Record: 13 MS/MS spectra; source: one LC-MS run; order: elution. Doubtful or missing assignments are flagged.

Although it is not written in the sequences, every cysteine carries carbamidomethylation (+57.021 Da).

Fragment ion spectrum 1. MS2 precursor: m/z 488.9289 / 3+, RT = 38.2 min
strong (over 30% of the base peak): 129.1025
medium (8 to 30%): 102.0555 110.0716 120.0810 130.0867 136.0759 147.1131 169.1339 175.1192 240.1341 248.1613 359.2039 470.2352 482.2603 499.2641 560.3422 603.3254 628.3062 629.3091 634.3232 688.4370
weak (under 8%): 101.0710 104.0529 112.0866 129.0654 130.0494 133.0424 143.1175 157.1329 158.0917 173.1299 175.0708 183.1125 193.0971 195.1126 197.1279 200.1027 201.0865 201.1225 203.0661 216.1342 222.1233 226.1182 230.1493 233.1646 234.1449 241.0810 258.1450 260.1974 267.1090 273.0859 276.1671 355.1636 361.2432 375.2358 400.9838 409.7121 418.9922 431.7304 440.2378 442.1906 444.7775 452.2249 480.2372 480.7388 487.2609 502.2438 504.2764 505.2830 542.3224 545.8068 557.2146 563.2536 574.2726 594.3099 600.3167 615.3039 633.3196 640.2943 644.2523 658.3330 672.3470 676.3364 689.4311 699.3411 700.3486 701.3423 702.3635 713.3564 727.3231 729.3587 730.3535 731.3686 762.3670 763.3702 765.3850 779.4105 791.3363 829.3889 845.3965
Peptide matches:
* EKDSDSLKAQLTK picked at isotope +2, 0.99
Modified residues: none | Elemental formula: C61H107N17O24 | Monoisotopic mass: 1461.7675 Da | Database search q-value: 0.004
Matched peaks:
101.0710,imm Q
102.0555,a1+
129.1025,y1-H2O+
130.0867,y1-NH3+
147.1131,y1+
230.1493,a2+
240.1341,b2-H2O+
248.1613,y2+
258.1450,b2+
355.1636,b3-H2O+
361.2432,y3+
442.1906,b4-H2O+
444.7775,y8++
452.2249,b8++
482.2603,parent-H2O+++
545.8068,y10++
557.2146,b5-H2O+
560.3422,y5+
594.3099,y11-H2O++
603.3254,y11++
644.2523,b6-H2O+
688.4370,y6+

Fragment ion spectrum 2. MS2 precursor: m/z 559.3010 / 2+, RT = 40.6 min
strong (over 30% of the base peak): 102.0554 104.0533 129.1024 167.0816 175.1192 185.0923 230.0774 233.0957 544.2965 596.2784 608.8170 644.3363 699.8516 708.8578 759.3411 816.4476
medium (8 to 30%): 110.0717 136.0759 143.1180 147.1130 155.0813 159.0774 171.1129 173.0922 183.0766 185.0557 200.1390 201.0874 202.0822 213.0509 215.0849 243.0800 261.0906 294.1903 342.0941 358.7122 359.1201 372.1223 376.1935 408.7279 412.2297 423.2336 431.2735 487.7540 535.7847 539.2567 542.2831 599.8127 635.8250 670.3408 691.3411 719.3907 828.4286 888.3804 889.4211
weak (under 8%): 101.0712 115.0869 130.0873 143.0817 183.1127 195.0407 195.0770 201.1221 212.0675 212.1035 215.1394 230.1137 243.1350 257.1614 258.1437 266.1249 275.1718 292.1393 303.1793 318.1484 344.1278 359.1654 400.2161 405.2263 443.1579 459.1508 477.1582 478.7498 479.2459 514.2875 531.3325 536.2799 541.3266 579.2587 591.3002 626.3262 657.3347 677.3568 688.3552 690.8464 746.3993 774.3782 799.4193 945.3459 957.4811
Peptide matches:
* GIMPGHIHQK, 0.85
Modified residues: none | Elemental formula: C49H80N16O12S | Monoisotopic mass: 1116.5862 Da | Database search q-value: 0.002
Matched peaks:
101.0712,imm Q
104.0533,imm M
110.0717,imm H
129.1024,y1-H2O+
130.0873,y1-NH3+
143.1180,a2+
147.1130,y1+
171.1129,b2+
257.1614,y2-H2O+
258.1437,y2-NH3+
275.1718,y2+
400.2161,y7-NH3++
408.7279,y7++
412.2297,y3+
688.3552,b7-H2O+
719.3907,y6+
799.4193,y7-NH3+
816.4476,y7+

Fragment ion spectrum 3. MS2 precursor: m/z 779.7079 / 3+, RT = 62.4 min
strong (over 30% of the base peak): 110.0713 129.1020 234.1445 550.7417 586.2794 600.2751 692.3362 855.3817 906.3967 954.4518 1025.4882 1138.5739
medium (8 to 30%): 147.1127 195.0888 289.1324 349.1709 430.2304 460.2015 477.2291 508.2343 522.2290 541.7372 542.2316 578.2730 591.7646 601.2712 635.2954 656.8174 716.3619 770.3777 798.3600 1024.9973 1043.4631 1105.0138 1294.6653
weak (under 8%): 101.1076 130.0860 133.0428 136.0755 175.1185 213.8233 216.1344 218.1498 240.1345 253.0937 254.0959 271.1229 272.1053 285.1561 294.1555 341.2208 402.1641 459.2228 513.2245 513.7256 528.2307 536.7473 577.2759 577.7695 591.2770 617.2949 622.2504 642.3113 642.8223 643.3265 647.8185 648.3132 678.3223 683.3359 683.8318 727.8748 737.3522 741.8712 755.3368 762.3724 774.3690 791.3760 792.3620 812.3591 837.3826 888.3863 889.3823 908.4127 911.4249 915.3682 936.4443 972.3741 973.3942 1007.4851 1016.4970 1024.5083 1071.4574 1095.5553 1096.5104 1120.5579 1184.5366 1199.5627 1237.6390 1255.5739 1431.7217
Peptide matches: no reliable match

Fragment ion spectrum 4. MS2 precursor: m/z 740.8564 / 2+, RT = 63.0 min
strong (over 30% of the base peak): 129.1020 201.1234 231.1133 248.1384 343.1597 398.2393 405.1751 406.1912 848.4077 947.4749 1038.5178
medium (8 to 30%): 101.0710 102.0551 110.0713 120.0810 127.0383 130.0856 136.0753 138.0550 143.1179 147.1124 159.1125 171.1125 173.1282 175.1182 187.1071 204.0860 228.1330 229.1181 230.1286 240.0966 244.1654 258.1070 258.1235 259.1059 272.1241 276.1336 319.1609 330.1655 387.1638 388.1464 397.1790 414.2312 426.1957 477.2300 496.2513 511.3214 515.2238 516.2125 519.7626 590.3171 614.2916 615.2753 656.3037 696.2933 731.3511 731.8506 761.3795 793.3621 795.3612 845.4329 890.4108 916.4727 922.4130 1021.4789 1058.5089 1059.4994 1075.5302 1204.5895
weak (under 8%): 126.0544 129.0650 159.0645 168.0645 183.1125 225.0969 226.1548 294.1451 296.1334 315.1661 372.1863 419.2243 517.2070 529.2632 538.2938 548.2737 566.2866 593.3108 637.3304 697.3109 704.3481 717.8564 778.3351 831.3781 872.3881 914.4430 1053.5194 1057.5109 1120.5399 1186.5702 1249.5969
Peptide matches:
* QFEQVSGNLASGDK picked at isotope +1, 0.99
Modified residues: none | Elemental formula: C62H98N18O24 | Monoisotopic mass: 1478.7001 Da | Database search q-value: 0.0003
Matched peaks:
101.0710,a1+
102.0551,imm E
120.0810,imm F
129.1020,y1-H2O+
130.0856,y1-NH3+
147.1124,y1+
159.1125,int(VS-CO)
187.1071,int(VS)
228.1330,int(QV)
240.0966,int(EQ-H2O)
248.1384,a2+
258.1070,int(EQ)
258.1235,b2-H2O+
259.1059,b2-NH3+
276.1336,b2+
315.1661,int(QVS)
319.1609,y3+
372.1863,y8-H2O++
387.1638,b3-H2O+
388.1464,b3-NH3+
405.1751,b3+
406.1912,y4+
477.2300,y5+
515.2238,b4-H2O+
516.2125,b4-NH3+
529.2632,y11-H2O++
590.3171,y6+
614.2916,b5-H2O+
615.2753,b5-NH3+
704.3481,y7+
731.3511,parent-H2O++
731.8506,parent-NH3++
761.3795,y8+
831.3781,y9-NH3+
848.4077,y9+
872.3881,b8-H2O+
947.4749,y10+
1058.5089,y11-NH3+
1075.5302,y11+
1186.5702,y12-H2O+
1204.5895,y12+

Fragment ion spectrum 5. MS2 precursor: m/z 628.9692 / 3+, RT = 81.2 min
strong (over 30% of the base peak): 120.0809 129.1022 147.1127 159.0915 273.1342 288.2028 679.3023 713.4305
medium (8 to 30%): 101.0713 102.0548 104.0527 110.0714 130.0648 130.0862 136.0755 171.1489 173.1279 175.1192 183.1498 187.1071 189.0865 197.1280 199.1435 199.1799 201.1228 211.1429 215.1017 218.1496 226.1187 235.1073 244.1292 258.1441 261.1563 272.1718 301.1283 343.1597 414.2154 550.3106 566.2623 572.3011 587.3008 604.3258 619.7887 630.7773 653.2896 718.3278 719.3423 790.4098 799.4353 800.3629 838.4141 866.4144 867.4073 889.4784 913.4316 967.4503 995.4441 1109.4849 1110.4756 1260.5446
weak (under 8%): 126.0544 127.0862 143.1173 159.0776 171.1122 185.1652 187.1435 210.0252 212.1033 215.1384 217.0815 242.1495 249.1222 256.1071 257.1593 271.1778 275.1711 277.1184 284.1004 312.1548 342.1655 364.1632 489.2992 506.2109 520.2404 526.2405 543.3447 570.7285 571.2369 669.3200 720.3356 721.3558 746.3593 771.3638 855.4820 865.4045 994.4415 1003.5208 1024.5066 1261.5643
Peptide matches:
* NWIIPPNYDHSEAEAK picked at isotope +1, 0.99
Modified residues: none | Elemental formula: C85H122N22O27 | Monoisotopic mass: 1882.8850 Da | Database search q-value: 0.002
Matched peaks:
102.0548,imm E
110.0714,imm H
129.1022,y1-H2O+
130.0862,y1-NH3+
136.0755,imm Y
147.1127,y1+
159.0915,imm W
201.1228,y2-NH3+
218.1496,y2+
273.1342,a2+
284.1004,b2-NH3+
301.1283,b2+
414.2154,b3+
630.7773,y11++
669.3200,b11++
679.3023,y12++
771.3638,y7+
1260.5446,y11+

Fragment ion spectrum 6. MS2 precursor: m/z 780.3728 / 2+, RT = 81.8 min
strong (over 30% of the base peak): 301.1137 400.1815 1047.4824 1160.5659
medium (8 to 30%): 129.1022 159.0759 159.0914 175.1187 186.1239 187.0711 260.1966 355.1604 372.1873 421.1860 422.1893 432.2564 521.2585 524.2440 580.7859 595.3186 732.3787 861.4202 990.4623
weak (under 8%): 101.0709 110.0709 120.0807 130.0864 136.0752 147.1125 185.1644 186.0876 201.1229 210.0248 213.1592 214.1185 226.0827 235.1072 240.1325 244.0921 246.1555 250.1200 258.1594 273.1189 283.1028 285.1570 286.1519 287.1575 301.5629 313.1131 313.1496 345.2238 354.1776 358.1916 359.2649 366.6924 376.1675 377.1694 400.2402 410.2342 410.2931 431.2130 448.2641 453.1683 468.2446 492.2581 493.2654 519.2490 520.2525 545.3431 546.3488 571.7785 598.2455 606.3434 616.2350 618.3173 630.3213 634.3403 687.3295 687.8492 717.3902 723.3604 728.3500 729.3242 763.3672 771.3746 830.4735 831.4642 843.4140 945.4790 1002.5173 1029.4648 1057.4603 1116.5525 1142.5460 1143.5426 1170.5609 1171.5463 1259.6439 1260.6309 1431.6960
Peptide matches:
* DANVIGEEHYSVAR, 0.99
Modified residues: none | Elemental formula: C66H102N20O24 | Monoisotopic mass: 1558.7376 Da | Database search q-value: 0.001
Matched peaks:
110.0709,imm H
136.0752,imm Y
159.0759,a2+
175.1187,y1+
185.1644,int(VI-CO)
186.0876,int(AN)
186.1239,int(NV-CO)
187.0711,b2+
213.1592,int(VI)
214.1185,int(NV)
246.1555,y2+
273.1189,a3+
283.1028,b3-H2O+
285.1570,int(ANV)
301.1137,b3+
345.2238,y3+
372.1873,a4+
400.1815,b4+
431.2130,y7++
432.2564,y4+
453.1683,int(GEEH)
524.2440,y9++
571.7785,y10-H2O++
580.7859,y10++
595.3186,y5+
630.3213,y11++
732.3787,y6+
771.3746,parent-H2O++
843.4140,y7-H2O+
861.4202,y7+
990.4623,y8+
1029.4648,y9-H2O+
1047.4824,y9+
1143.5426,y10-NH3+
1160.5659,y10+
1259.6439,y11+

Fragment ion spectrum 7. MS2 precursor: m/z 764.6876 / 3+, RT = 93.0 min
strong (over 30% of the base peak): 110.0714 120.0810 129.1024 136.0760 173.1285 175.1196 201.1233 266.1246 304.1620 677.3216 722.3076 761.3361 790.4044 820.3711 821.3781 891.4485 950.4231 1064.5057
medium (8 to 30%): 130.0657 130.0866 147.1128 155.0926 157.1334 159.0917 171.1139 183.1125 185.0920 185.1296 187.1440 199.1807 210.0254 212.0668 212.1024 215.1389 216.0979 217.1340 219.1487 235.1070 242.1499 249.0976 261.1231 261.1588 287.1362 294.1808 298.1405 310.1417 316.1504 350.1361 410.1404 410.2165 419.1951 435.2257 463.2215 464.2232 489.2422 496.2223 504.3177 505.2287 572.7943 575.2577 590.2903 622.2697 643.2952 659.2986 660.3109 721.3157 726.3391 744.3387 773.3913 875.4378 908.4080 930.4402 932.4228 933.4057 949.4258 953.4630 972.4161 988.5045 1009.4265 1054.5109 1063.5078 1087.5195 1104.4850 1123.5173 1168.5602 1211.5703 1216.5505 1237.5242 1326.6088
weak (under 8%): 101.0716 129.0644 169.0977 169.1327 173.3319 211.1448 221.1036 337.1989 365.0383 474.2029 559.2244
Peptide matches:
* HQPPDWFTNNYTISTNAER picked at isotope +1, 0.98
Modified residues: none | Elemental formula: C101H143N29O33 | Monoisotopic mass: 2290.0403 Da | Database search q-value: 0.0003
Matched peaks:
101.0716,imm Q
110.0714,imm H
120.0810,imm F
136.0760,imm Y
159.0917,imm W
173.1285,int(IS-CO)
175.1196,y1+
183.1125,int(IS-H2O)
187.1440,int(TI-CO)
201.1233,int(IS)
215.1389,int(TI)
216.0979,int(TN)
249.0976,b2-NH3+
266.1246,b2+
287.1362,y2-NH3+
304.1620,y2+
310.1417,int(PPD)
489.2422,y4+
496.2223,b8-H2O++
505.2287,b8++
575.2577,b5+
590.2903,y5+
677.3216,y6+
744.3387,int(PPDWFT)
761.3361,b6+
790.4044,y7+
891.4485,y8+
908.4080,b7+
950.4231,b16-NH3++
1054.5109,y9+
1168.5602,y10+

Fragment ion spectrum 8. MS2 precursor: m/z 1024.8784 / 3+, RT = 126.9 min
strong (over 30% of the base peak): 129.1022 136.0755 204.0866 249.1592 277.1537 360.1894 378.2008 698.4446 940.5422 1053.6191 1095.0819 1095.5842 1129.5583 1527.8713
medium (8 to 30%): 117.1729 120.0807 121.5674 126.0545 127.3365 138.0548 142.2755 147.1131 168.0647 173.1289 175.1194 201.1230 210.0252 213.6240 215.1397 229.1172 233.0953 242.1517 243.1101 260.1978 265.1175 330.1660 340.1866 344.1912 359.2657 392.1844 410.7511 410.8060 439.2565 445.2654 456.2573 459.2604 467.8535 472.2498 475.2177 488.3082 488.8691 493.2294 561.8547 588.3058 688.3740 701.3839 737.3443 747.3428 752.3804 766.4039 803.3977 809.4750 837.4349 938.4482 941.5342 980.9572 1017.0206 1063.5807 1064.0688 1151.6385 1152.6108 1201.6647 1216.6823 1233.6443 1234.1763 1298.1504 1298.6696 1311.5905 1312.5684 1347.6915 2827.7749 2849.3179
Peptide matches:
* LYTVEYLGNM(ox)TGGKPTLYINQPIEVLK picked at isotope +2, 0.75
* LYTVEYLGN(deam)M(ox)TGGKPTLYINQPIEVLK picked at isotope +1, 0.20
Matched peaks (best match):
129.1022,y1-H2O+
136.0755,imm Y
147.1131,y1+
173.1289,int(TV-CO)
201.1230,int(TV)
215.1397,int(TL)
229.1172,int(VE)
243.1101,int(NQ)
249.1592,a2+
260.1978,y2+
265.1175,int(YT)
277.1537,b2+
330.1660,int(TVE)
340.1866,int(PIE)
344.1912,int(TGGK)
359.2657,y3+
360.1894,b3-H2O+
378.2008,b3+
439.2565,int(PIEV)
459.2604,b4-H2O+
488.3082,y4+
493.2294,int(YTVE)
588.3058,b5-H2O+
698.4446,y6+
809.4750,y7-NH3+
940.5422,y8+
1053.6191,y9+
1095.0819,y20++
1095.5842,y20++ iso1
1151.6385,y21++
1216.6823,y10+
1347.6915,b24-H2O++
1527.8713,y13+

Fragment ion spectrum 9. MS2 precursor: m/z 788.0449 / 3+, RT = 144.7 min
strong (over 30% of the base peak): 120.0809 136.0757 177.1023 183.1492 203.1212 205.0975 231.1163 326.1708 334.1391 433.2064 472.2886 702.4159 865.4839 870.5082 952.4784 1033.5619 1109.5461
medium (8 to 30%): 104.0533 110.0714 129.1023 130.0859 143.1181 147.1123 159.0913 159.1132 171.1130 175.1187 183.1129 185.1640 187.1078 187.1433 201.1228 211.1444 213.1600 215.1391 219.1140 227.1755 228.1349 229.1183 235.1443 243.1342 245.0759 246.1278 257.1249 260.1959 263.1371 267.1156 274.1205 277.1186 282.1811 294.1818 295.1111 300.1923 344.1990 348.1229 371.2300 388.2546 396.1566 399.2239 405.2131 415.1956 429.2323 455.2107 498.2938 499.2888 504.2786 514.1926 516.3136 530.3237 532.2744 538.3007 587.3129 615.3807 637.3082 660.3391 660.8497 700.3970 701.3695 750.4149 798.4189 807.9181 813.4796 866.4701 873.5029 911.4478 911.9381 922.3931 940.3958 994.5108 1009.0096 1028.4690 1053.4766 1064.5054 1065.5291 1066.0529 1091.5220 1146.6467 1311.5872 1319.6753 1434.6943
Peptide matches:
* GFEVVYMTDPIDEYSVQQLK picked at isotope +1, 0.99
Modified residues: none | Elemental formula: C107H161N23O35S | Monoisotopic mass: 2360.1246 Da | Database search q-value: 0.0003
Matched peaks:
104.0533,imm M
120.0809,imm F
129.1023,y1-H2O+
130.0859,y1-NH3+
136.0757,imm Y
147.1123,y1+
177.1023,a2+
205.0975,b2+
260.1959,y2+
326.1708,int(DPI)
334.1391,b3+
348.1229,int(MTD)
371.2300,y3-NH3+
388.2546,y3+
396.1566,int(YMT)
405.2131,a4+
415.1956,b4-H2O+
433.2064,b4+
455.2107,int(PIDE)
499.2888,y4-NH3+
504.2786,a5+
516.3136,y4+
532.2744,b5+
615.3807,y5+
660.3391,y11++
702.4159,y6+
865.4839,y7+
994.5108,y8+
1091.5220,y9-H2O+
1109.5461,y9+
1319.6753,y11+
1434.6943,y12+

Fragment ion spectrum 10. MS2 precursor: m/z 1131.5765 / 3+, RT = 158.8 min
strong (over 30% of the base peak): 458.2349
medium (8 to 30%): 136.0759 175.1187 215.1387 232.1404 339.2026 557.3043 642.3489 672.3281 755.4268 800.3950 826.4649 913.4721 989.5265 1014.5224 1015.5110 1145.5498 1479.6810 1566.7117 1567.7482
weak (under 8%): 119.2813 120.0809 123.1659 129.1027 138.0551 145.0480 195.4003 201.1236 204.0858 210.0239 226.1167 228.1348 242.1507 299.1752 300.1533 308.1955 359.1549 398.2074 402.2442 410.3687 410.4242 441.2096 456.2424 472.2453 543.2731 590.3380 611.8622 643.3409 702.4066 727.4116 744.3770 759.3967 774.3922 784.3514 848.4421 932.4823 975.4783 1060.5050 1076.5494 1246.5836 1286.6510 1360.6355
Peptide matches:
* DKDIAVLAYSPLQQGLLSGNYMTLQDVPEGR picked at isotope +1, 0.90
Modified residues: none | Elemental formula: C149H239N39O49S | Monoisotopic mass: 3390.7130 Da | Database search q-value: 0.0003
Matched peaks:
136.0759,imm Y
175.1187,y1+
201.1236,int(LS)
215.1387,int(TL)
226.1167,b2-H2O+
232.1404,y2+
242.1507,int(LQ)
300.1533,int(DIA)
339.2026,int(PLQ)
359.1549,b3+
441.2096,y4-NH3+
456.2424,int(LQDV)
458.2349,y4+
472.2453,b4+
543.2731,b5+
557.3043,y5+
642.3489,b6+
672.3281,y6+
755.4268,b7+
800.3950,y7+
826.4649,b8+
848.4421,b16-NH3++
913.4721,y8+
989.5265,b9+
1014.5224,y9+
1076.5494,b10+
1145.5498,y10+
1479.6810,y13+
1566.7117,y14+

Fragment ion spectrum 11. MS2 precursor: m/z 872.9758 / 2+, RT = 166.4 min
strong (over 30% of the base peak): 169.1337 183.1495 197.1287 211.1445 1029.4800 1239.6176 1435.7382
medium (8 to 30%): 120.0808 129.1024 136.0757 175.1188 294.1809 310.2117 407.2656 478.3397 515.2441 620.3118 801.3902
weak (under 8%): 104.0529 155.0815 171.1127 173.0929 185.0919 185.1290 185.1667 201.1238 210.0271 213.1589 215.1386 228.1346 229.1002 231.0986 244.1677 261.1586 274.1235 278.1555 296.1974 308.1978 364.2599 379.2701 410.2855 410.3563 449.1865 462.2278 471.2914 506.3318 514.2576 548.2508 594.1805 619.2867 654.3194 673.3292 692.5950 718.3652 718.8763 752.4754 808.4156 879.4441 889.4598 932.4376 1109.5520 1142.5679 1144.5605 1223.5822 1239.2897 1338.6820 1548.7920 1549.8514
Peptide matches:
* VPIPVPLPMFSFTGSR, 0.99
Modified residues: none | Elemental formula: C83H129N19O20S | Monoisotopic mass: 1743.9382 Da | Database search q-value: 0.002
Matched peaks:
104.0529,imm M
120.0808,imm F
169.1337,a2+
175.1188,y1+
183.1495,int(PI-CO)
197.1287,b2+
211.1445,int(PI)
229.1002,int(PM)
294.1809,int(PVP)
308.1978,int(PIP)
310.2117,b3+
379.2701,a4+
407.2656,b4+
478.3397,a5+
506.3318,b5+
515.2441,y9++
620.3118,y11++
654.3194,y6+
718.3652,y13++
801.3902,y7+
932.4376,y8+
1029.4800,y9+
1142.5679,y10+
1239.6176,y11+
1338.6820,y12+
1435.7382,y13+

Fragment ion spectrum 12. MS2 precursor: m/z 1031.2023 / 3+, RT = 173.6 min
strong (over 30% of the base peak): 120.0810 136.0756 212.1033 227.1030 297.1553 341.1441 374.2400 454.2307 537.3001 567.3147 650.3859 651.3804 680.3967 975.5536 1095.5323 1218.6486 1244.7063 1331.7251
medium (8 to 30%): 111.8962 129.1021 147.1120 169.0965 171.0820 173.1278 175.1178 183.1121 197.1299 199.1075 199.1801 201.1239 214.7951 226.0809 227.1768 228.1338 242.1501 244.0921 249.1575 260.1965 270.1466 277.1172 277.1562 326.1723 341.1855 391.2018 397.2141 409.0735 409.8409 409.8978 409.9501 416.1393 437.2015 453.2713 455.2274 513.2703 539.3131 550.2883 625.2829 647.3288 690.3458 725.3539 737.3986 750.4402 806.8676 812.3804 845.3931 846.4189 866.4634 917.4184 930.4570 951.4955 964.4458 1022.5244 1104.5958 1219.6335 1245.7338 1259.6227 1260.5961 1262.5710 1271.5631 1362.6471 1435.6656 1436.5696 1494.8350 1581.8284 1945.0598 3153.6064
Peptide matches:
* NPEILIGENDLTSLSYLNEPEVLYNLK picked at isotope +1, 0.99
Modified residues: none | Elemental formula: C139H220N32O47 | Monoisotopic mass: 3089.5809 Da | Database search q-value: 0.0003
Matched peaks:
129.1021,y1-H2O+
136.0756,imm Y
147.1120,y1+
173.1278,int(SL-CO)
183.1121,int(SL-H2O)
199.1075,int(PE-CO)
199.1801,int(IL-CO)
201.1239,int(SL)
212.1033,b2+
226.0809,int(EN-H2O)
227.1030,int(PE)
227.1768,int(IL)
228.1338,int(LN)
244.0921,int(EN)
260.1965,y2+
277.1562,int(YL)
326.1723,int(PEV)
341.1441,b3+
374.2400,y3+
416.1393,int(GEND)
437.2015,b4-NH3+
453.2713,int(PEIL)
454.2307,b4+
537.3001,y4+
550.2883,b5-NH3+
567.3147,b5+
650.3859,y5+
680.3967,b6+
866.4634,b8+
975.5536,y8+
1095.5323,b10+
1104.5958,y9+
1218.6486,y10+
1331.7251,y11+
1581.8284,y13+

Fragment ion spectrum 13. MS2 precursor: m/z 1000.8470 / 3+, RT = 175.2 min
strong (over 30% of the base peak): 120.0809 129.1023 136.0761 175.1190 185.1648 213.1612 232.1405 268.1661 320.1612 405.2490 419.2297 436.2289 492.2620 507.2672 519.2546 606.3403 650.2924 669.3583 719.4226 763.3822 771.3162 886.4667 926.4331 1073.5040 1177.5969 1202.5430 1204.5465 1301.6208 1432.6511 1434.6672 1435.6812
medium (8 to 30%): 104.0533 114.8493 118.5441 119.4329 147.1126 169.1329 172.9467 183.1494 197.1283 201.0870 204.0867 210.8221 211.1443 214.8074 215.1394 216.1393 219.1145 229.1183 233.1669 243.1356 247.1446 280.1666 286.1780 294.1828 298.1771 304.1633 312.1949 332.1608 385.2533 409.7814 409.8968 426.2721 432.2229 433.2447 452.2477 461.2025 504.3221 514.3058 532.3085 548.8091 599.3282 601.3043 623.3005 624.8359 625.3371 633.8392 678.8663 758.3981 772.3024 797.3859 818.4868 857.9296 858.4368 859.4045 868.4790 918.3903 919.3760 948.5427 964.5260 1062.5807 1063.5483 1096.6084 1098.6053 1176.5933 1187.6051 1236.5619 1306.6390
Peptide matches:
* LVPSLKPYAEPLTSAMVEFYLMSQER picked at isotope +1, 0.99
Modified residues: none | Elemental formula: C137H215N31O40S2 | Monoisotopic mass: 2998.5184 Da | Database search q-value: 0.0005
Matched peaks:
104.0533,imm M
120.0809,imm F
136.0761,imm Y
175.1190,y1+
185.1648,a2+
213.1612,b2+
280.1666,int(PSL-H2O)
298.1771,int(PSL)
304.1633,y2+
332.1608,int(PYA)
426.2721,int(PSLK)
432.2229,y3+
461.2025,int(PYAE)
519.2546,y4+
601.3043,int(PLTSAM)
650.2924,y5+
763.3822,y6+
926.4331,y7+
1073.5040,y8+
1098.6053,b10+
1202.5430,y9+
1301.6208,y10+
1432.6511,y11+

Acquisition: This sample is of Dreissena rostriformis bugensis origin. Recorded for this sample: material: digestive gland. Proteins were digested with trypsin. The peptides were measured on Q Exactive HF-X.